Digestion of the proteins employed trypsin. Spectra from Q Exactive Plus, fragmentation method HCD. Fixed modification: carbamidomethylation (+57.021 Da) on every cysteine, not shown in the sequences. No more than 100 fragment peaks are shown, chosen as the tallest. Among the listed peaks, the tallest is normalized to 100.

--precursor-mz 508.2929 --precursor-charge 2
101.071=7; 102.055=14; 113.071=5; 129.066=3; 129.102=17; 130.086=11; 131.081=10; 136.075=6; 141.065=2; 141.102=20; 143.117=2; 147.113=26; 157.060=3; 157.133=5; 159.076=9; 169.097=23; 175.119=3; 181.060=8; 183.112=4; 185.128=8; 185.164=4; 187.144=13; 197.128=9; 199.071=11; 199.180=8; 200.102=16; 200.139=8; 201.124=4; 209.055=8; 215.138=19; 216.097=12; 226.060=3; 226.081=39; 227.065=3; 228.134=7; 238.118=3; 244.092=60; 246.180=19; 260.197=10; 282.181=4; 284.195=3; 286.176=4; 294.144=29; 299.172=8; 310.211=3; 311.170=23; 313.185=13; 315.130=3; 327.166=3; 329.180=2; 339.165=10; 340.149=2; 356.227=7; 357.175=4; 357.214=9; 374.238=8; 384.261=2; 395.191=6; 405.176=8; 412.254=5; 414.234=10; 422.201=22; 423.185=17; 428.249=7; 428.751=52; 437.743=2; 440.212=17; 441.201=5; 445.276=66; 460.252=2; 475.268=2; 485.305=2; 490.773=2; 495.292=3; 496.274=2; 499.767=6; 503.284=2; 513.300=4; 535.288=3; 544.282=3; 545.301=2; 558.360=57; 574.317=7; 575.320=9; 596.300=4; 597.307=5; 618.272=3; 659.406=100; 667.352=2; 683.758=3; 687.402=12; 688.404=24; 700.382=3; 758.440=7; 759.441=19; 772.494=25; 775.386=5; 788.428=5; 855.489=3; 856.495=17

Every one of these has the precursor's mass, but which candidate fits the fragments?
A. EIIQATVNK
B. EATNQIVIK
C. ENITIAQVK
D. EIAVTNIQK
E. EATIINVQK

Pick C, ENITIAQVK. b and y ions that find a matching peak: 1 for A, 2 for B, 9 for C, 1 for D and 2 for E.

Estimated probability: 99%
Identified fragments: 147.113 y_1 | 246.180 y_2 | 374.238 y_3 | 445.276 y_4 | 558.360 y_5 | 659.406 y_6 | 772.494 y_7 | 244.092 b_2 | 357.175 b_3 | 129.102 y_1-H2O | 130.086 y_1-NH3 | 356.227 y_3-H2O | 357.214 y_3-NH3 | 428.249 y_4-NH3 | 226.081 b_2-H2O | 227.065 b_2-NH3 | 339.165 b_3-H2O | 340.149 b_3-NH3 | 440.212 b_4-H2O | 441.201 b_4-NH3 | 102.055 a_1 | 216.097 a_2 | 329.180 a_3 | 157.133 internal IA-CO | 185.128 internal IA | 187.144 internal IT-CO | 197.128 internal IT-H2O | 200.102 internal AQ | 200.139 internal NI-CO | 215.138 internal IT | 228.134 internal NI | 286.176 internal TIA | 299.172 internal AQV | 313.185 internal IAQ | 412.254 internal IAQV | 414.234 internal TIAQ | 101.071 immonium Q